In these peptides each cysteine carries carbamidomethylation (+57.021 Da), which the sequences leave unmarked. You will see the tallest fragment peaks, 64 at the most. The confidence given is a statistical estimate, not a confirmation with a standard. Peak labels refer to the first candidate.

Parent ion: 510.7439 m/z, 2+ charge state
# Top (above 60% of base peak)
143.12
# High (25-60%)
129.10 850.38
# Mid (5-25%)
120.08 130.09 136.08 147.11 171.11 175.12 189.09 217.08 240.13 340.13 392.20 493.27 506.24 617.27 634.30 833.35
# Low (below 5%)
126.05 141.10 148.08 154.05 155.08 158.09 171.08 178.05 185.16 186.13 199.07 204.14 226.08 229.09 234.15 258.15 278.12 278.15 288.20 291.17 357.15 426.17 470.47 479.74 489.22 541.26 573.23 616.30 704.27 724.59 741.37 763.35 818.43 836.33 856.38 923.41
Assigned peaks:
147.11  y1
278.15  y2
392.20  y3
506.24  y4
634.30  y5
763.35  y6
850.38  y7
171.11  b2
258.15  b3
129.10  y1-H2O
130.09  y1-NH3
489.22  y4-NH3
617.27  y5-NH3
833.35  y7-NH3
240.13  b3-H2O
856.38  b8-H2O
143.12  a2
189.09  internal-SE-CO
199.07  internal-SE-H2O
217.08  internal-SE
229.09  internal-NN
357.15  internal-QNN
Peptide matches:
1) GISEQNNMK (confidence 99%)
Elemental formula: C40H69N13O16S
Calculated monoisotopic mass: 1019.4706 Da
Precursor error: +2.6 ppm
Matched intensity: 69%
Cleavages seen: 7 of 8
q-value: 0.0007
Measured neutral mass: 1019.473 Da

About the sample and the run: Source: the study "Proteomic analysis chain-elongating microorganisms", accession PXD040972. Conditions of this sample: organism: Clostridium kluyveri-dominated enrichment culture; material: cell pellet; medium: mineral medium. For digestion, trypsin was used. The instrument was Q Exactive, and the fragmentation method was HCD.